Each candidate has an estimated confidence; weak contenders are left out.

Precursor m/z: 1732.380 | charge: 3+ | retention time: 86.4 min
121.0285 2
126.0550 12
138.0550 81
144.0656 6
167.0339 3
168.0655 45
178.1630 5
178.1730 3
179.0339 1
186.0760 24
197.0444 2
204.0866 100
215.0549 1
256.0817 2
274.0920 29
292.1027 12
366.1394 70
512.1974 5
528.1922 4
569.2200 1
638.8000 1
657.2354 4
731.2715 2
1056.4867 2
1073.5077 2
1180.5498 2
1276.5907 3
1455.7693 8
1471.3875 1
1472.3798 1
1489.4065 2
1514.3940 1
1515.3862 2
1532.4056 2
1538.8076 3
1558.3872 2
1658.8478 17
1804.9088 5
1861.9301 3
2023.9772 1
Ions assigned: none made
Matches: none found

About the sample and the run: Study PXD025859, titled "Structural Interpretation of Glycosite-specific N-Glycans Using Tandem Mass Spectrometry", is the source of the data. For digestion, trypsin was used. Fragment spectra were generated by HCD and measured on Orbitrap Fusion Lumos.